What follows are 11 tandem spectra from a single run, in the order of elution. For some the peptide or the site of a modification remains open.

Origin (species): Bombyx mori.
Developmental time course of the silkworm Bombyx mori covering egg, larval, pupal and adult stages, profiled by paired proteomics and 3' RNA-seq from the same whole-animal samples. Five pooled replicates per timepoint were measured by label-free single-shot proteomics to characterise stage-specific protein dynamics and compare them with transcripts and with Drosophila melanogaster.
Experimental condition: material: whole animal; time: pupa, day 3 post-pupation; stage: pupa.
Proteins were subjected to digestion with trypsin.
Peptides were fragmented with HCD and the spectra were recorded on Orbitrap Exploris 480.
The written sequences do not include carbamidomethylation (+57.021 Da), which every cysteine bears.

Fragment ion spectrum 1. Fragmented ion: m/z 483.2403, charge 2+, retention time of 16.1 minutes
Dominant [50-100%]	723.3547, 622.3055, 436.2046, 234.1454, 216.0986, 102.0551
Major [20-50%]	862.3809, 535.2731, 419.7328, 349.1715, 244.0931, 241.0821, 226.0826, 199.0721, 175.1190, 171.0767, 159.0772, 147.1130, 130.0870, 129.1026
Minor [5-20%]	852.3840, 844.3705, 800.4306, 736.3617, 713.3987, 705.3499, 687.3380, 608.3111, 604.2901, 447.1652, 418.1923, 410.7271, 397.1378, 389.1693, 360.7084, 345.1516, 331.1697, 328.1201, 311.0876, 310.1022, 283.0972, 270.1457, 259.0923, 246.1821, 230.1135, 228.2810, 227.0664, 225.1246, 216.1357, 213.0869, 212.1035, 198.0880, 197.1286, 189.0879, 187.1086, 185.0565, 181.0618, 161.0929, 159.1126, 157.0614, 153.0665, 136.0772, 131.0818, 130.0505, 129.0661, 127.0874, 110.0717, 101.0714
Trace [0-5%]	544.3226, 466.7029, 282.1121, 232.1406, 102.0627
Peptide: TGAQM[Oxidation]NTVK 80%; else something unlisted 20%
Identified fragments: imm(Q) at 101.07, y1-H2O at 129.10, y1-NH3 at 130.09, a2 at 131.08, y1 at 147.11, b2 at 159.08, b3-H2O at 212.10, b3 at 230.11, y2 at 246.18, y5 at 608.31, y6 at 736.36, y8-CH4SO at 800.43

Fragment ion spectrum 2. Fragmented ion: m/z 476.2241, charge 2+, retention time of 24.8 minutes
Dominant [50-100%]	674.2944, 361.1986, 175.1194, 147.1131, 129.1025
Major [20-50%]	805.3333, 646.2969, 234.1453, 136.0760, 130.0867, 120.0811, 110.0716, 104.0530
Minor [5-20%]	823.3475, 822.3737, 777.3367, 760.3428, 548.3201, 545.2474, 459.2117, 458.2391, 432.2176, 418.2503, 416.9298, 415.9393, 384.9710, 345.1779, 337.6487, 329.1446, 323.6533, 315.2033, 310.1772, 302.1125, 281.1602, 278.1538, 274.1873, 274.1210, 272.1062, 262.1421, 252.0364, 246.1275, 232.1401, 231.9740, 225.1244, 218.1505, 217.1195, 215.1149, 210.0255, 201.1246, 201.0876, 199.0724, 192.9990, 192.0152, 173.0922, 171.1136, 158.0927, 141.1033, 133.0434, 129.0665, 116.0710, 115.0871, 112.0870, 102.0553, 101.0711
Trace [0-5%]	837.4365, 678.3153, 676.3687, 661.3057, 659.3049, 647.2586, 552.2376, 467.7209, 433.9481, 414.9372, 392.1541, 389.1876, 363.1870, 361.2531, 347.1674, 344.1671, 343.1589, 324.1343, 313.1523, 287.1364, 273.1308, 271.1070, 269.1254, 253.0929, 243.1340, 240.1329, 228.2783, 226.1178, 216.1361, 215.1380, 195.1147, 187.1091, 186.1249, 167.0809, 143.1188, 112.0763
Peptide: not identified

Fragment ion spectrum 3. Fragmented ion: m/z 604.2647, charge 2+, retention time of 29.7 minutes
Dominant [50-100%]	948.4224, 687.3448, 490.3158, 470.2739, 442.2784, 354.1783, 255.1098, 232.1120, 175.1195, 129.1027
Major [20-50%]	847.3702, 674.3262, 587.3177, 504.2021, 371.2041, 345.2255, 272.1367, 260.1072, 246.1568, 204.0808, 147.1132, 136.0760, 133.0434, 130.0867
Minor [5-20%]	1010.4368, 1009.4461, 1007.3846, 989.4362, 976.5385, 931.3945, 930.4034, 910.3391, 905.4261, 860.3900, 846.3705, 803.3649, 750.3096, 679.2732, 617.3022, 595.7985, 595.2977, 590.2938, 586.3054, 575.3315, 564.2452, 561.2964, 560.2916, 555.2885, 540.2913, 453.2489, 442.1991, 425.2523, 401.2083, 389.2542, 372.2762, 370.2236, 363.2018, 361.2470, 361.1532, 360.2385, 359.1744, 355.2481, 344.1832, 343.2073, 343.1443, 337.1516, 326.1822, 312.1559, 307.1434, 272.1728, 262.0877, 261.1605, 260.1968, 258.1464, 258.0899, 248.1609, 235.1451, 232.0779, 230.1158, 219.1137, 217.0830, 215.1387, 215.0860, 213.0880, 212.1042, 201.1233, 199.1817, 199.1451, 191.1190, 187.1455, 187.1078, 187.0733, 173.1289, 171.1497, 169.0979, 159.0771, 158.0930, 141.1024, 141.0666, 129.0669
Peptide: CVTCPGATDAR 95%
Identified fragments: a1 at 133.04, y1-NH3 at 158.09, y1 at 175.12, internal GAT-H2O at 212.10, internal GAT at 230.12, a2 at 232.11, y2 at 246.16, b2 at 260.11, b3-H2O at 343.14, b3 at 361.15, y6 at 590.29, y7 at 687.34, y8 at 847.37, y9-NH3 at 931.39, y9 at 948.42

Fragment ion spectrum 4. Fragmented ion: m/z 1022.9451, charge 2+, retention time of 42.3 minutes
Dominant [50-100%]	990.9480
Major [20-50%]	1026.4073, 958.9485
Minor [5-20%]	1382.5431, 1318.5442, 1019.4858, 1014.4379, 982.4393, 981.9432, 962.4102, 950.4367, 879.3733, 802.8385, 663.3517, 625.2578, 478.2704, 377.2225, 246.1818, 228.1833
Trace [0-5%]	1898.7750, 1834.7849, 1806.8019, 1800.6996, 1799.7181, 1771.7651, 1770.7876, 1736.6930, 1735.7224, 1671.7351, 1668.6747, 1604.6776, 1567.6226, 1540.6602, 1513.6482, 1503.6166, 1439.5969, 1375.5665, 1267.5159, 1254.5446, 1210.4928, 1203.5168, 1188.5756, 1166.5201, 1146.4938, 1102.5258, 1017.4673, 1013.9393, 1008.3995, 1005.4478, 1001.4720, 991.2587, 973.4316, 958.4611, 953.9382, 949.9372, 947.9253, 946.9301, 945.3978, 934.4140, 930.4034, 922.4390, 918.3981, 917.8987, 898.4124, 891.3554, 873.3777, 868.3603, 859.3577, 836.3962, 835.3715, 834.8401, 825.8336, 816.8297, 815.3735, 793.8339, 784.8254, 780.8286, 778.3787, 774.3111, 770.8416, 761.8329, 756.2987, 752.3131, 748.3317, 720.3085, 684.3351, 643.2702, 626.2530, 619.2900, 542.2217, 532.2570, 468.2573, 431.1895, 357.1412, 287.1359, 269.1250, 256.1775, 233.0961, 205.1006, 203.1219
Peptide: RVM[Oxidation]ESEMM[Oxidation]PSGDGQTMVK 99%
Identified fragments: a2 at 228.18, y2 at 246.18, b2 at 256.18, internal GQT-H2O at 269.13, internal GQT at 287.14, internal PSGD at 357.14, y3 at 377.22, b4-CH4SO at 468.26, y4 at 478.27, b4 at 532.26, internal PSGDGQ at 542.22, b5 at 619.29, b11-H2O(2+) at 625.26, y6 at 663.35, b6-CH4SO at 684.34, b6 at 748.33, y7 at 778.38, b7-CH4SO at 815.37, b15-H2O(2+) at 825.83, b15(2+) at 834.84, b7 at 879.37, b16-H2O(2+) at 891.36, y9 at 922.44, b8-CH4SO at 962.41, p-CH4SO(2+) at 990.95, y10-H2O at 1001.47, b8-H2O at 1008.40, p-H2O(2+) at 1013.94, p-NH3(2+) at 1014.44, y10 at 1019.49, b8 at 1026.41, y11-CH4SO at 1102.53, b10-CH4SO at 1146.49, y11 at 1166.52, b11-CH4SO at 1203.52, b10 at 1210.49, b11 at 1267.52, b12-CH4SO at 1318.54, b13-CH4SO at 1375.57, b12 at 1382.54, b14-CH4SO at 1503.62, y14 at 1513.65, b14 at 1567.62, b15-CH4SO at 1604.68, b15 at 1668.67, b16-CH4SO at 1735.72, b16 at 1799.72, b17-CH4SO at 1834.78, b17 at 1898.78

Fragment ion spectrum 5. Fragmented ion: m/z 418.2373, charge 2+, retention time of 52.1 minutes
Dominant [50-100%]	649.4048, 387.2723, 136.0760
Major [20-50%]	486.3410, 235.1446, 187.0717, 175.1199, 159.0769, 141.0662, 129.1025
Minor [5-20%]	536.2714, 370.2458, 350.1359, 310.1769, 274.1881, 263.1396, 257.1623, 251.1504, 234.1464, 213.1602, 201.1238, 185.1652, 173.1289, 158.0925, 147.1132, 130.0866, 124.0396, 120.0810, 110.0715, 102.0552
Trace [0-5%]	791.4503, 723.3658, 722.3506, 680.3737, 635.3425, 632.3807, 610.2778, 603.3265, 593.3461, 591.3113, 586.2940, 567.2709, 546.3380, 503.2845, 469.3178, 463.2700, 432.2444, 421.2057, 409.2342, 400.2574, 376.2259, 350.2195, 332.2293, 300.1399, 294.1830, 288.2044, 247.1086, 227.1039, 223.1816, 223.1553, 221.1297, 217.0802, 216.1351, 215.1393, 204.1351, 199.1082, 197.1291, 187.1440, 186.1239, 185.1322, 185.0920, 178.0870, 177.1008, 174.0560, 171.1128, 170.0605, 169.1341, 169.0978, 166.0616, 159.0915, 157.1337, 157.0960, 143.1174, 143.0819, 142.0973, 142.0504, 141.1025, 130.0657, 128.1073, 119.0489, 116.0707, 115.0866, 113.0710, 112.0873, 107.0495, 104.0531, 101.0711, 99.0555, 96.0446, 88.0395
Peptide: GEYVLVR 85%; else something unlisted 15%
Identified fragments: imm(E) at 102.06, imm(R-NH3) at 112.09, imm(Y) at 136.08, y1-NH3 at 158.09, a2 at 159.08, y1 at 175.12, internal VL-CO at 185.17, b2 at 187.07, internal VL at 213.16, internal YV-CO at 235.14, y2-NH3 at 257.16, internal YV at 263.14, y2 at 274.19, b3 at 350.14, y3-NH3 at 370.25, internal YVL at 376.23, y3 at 387.27, p-H2O(2+) at 409.23, y4-NH3 at 469.32, y4 at 486.34, y5-NH3 at 632.38, y5 at 649.40

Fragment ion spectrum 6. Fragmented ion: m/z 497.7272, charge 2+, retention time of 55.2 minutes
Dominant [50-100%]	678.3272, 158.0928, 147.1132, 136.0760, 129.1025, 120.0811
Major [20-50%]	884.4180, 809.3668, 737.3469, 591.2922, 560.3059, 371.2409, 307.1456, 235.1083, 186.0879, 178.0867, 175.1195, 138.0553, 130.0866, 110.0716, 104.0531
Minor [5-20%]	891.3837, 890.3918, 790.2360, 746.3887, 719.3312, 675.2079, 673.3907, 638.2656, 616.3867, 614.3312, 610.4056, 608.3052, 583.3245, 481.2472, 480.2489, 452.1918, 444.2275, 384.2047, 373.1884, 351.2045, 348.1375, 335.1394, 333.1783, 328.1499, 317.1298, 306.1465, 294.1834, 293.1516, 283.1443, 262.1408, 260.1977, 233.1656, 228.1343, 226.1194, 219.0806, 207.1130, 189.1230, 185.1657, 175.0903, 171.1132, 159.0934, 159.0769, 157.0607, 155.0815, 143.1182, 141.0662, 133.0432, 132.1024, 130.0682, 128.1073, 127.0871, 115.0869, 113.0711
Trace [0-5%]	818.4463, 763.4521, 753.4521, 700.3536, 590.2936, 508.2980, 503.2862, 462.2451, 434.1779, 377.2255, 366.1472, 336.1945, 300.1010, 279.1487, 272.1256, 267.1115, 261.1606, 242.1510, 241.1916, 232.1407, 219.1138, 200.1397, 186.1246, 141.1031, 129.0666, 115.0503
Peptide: NAMSDEVTK 45%; else something unlisted 55%
Identified fragments: imm(M) at 104.05, y1-H2O at 129.10, y1-NH3 at 130.09, y1 at 147.11, a2 at 158.09, b2 at 186.09, b3-NH3 at 300.10, b3 at 317.13, y5 at 591.29, y6 at 678.33, y7 at 809.37

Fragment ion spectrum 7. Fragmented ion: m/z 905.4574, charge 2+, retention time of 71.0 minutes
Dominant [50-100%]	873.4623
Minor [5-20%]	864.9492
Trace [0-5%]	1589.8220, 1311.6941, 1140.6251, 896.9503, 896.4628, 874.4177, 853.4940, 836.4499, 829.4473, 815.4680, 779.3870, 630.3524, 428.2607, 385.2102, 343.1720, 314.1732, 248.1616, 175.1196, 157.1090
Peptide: RGEIMM[Oxidation]YANQQLLAR 30%; else RGEIM[Oxidation]MYANQQLLAR 25%; else something unlisted 45%
The fragments leave the site open.
Identified fragments, assuming the first: y1-H2O at 157.11, y1 at 175.12, b3 at 343.17, p-CH4SO(2+) at 873.46, p-H2O(2+) at 896.46, p-NH3(2+) at 896.95

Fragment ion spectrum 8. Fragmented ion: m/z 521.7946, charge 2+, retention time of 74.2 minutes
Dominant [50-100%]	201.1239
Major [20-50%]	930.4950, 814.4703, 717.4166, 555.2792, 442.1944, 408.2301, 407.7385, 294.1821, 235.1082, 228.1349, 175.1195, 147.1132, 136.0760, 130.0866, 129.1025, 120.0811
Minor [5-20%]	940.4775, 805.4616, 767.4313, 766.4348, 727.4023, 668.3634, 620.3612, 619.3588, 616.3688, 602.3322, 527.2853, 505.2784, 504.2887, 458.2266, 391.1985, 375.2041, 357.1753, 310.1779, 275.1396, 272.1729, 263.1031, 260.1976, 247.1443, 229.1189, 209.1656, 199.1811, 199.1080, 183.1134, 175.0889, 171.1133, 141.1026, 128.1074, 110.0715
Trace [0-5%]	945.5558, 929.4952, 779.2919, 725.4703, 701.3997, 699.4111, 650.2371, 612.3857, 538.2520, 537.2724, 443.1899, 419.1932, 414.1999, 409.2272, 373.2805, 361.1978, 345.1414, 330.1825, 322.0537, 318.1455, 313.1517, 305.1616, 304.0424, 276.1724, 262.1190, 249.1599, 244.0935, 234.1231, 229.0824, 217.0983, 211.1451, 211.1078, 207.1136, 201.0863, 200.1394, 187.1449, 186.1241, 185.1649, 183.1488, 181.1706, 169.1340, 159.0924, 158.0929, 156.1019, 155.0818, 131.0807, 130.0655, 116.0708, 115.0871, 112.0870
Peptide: DLPTNELIK 90%
Identified fragments: y1-H2O at 129.10, y1-NH3 at 130.09, y1 at 147.11, a2 at 201.12, b2-H2O at 211.11, b2 at 229.12, y2 at 260.20, internal PTN at 313.15, internal TNE at 345.14, internal NEL at 357.18, y3 at 373.28, y7(2+) at 407.74, internal PTNE at 442.19, internal TNEL at 458.23, internal PTNEL at 555.28, y5 at 616.37, internal PTNELI at 668.36, y6-H2O at 699.41, y6 at 717.42, y7 at 814.47

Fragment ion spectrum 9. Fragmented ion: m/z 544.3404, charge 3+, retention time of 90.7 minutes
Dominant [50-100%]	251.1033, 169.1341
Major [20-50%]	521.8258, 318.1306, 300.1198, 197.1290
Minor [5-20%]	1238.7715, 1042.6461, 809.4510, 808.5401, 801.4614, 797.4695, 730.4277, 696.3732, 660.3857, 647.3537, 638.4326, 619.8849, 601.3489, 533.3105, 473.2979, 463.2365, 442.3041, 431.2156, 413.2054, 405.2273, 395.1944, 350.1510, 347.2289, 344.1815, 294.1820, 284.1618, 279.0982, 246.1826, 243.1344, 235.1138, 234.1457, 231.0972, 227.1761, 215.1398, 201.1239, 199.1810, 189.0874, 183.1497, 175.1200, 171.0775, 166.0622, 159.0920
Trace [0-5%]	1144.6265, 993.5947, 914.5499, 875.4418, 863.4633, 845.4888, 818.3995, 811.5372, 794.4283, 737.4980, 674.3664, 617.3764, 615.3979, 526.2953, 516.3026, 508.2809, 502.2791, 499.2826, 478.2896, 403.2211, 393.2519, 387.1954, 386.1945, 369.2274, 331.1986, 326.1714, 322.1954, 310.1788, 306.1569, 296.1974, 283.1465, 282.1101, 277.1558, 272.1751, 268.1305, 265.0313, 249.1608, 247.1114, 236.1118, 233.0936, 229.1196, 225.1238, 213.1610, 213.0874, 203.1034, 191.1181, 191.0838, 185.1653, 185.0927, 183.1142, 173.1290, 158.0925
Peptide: no confident match

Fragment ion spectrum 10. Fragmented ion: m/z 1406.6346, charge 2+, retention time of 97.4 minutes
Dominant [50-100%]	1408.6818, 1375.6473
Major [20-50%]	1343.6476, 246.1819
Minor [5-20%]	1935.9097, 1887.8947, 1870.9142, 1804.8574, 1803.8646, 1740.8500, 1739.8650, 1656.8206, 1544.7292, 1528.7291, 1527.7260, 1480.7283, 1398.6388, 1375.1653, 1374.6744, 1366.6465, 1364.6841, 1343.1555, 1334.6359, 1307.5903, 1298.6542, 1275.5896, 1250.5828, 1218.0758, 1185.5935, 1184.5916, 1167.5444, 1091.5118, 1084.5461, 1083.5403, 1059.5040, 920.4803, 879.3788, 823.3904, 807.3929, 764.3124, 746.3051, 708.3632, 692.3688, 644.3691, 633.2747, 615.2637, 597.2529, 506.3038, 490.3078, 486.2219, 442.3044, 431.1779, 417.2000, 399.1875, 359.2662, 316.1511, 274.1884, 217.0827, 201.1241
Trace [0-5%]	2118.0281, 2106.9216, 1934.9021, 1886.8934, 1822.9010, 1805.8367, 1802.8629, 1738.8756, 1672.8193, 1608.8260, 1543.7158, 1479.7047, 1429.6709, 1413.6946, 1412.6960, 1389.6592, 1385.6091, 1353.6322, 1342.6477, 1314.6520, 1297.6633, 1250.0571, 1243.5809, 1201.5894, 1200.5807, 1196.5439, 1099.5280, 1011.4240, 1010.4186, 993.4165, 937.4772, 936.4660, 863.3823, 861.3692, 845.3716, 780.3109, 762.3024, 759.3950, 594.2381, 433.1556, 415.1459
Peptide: TVDTSEMVM[Oxidation]M[Oxidation]KDDLTYLDSDMLVK 65%; else TVDTSEM[Oxidation]VMM[Oxidation]KDDLTYLDSDMLVK 35%
The fragments leave the site open.
Identified fragments, assuming the first: b2 at 201.12, y2 at 246.18, b3 at 316.15, y3 at 359.27, b4-H2O at 399.19, b4 at 417.20, internal LDSD at 431.18, internal DTSE at 433.16, b5-H2O at 486.22, y4 at 490.31, b6-H2O at 615.26, b6 at 633.27, y6 at 692.37, b7-H2O at 746.31, b7 at 764.31, y7 at 807.39, b8-H2O at 845.37, b8 at 863.38, y8 at 920.48, b9 at 1010.42, b9 M+1 at 1011.42, y9 at 1083.54, y9 M+1 at 1084.55, y10 at 1184.59, y10 M+1 at 1185.59, y11 at 1297.66, y12 at 1412.70, y12 M+1 at 1413.69, y13 at 1527.73, y13 M+1 at 1528.73, y15 at 1802.86, y15 M+1 at 1803.86, y15 M+2 at 1804.86

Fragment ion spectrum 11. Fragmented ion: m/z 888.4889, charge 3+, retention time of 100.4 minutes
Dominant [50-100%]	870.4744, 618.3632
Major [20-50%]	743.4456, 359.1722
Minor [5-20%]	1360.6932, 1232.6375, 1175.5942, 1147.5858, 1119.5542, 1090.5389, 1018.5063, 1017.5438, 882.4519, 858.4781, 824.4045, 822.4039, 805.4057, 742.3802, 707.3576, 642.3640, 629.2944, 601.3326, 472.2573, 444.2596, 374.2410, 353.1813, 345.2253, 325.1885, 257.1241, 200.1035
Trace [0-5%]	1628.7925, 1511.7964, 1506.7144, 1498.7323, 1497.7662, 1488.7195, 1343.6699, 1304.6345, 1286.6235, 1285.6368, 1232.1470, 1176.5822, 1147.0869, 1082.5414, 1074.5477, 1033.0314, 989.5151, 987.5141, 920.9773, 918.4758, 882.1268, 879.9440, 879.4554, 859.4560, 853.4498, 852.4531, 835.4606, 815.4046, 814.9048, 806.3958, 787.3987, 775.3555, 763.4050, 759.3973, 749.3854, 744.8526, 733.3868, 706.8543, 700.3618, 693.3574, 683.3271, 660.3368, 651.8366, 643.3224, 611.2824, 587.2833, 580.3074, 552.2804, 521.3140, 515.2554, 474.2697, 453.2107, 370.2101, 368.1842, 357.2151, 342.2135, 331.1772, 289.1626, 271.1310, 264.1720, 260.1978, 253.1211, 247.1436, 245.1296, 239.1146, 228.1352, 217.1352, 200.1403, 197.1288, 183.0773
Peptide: unassigned